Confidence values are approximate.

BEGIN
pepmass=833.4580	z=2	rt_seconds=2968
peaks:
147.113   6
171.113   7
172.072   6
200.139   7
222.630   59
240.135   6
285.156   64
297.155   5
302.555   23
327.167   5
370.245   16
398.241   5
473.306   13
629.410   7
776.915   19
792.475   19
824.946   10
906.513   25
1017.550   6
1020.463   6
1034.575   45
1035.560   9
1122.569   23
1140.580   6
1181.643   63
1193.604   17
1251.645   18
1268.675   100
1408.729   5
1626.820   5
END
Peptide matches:
1. IGNLSFQNYRPTKK (0.99)
Formula: C75H120N22O21
Precursor mass error: +1.0 ppm
Matched intensity: 73%
Precursor neutral mass: 1664.901 Da
Peak annotations: 147.113 y1, 171.113 b2, 172.072 int(GN), 285.156 b3, 370.245 a4, 398.241 b4, 473.306 y4, 629.410 y5, 776.915 y13(2+), 792.475 y6, 824.946 precursor-NH3(2+), 906.513 y7, 1017.550 y8-NH3, 1034.575 y8, 1181.643 y9, 1193.604 b10, 1251.645 y10-NH3, 1268.675 y10

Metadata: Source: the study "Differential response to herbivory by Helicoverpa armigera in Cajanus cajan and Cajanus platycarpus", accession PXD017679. The sample under study is from Cajanus cajan. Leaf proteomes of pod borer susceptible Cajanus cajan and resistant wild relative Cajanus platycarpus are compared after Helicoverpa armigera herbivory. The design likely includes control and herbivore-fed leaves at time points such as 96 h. Conditions of this sample: material: leaf. The proteins had been digested by trypsin. Source instrument: Q Exactive HF.